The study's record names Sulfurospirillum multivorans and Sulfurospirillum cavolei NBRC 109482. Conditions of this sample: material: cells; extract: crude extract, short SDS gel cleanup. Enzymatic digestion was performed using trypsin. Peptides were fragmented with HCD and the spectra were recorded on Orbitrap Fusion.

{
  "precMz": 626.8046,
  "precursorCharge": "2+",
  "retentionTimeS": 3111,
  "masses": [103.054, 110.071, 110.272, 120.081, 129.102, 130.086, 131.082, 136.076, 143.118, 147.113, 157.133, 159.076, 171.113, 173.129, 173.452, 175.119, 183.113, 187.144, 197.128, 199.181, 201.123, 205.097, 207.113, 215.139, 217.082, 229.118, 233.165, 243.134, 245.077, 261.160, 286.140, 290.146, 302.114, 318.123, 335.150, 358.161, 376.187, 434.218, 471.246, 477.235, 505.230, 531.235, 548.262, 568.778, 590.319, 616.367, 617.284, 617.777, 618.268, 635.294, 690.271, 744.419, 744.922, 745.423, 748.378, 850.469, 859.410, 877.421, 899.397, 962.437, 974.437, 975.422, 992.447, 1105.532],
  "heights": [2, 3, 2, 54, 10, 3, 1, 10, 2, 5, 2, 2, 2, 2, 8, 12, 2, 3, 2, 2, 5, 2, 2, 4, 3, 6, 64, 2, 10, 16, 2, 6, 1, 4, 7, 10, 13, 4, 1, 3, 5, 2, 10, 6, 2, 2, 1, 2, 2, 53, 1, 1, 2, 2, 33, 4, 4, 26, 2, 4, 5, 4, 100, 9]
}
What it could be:
1. FLDELSNVC(cam)R, probability 0.99
Modifications: carbamidomethylation on C9 | Theoretical neutral mass: 1251.5918 Da | Matched intensity: 83% | Backbone bonds with an ion: 9 of 9 | From protein: Aldo-keto reductase (SMUL_0176, A0AA86AL09) | Residues: 199-208 | Protein's organism: Sulfurospirillum multivorans | Precursor neutral mass: 1251.595 Da
Peaks accounted for: 120.081 immonium F; 173.129 int. LS-CO; 175.119 y1; 183.113 int. LS-H2O; 201.123 int. LS; 215.139 int. EL-CO; 217.082 int. DE-CO; 229.118 int. LD; 233.165 a2; 243.134 int. EL; 245.077 int. DE; 261.160 b2; 318.123 y2-NH3; 335.150 y2; 358.161 int. LDE; 376.187 b3; 434.218 y3; 471.246 int. LDEL; 477.235 a4; 505.230 b4; 531.235 y4-NH3; 548.262 y4; 617.284 y5-H2O; 618.268 y5-NH3; 635.294 y5; 748.378 y6; 859.410 y7-H2O; 877.421 y7; 974.437 y8-H2O; 975.422 y8-NH3; 992.447 y8; 1105.532 y9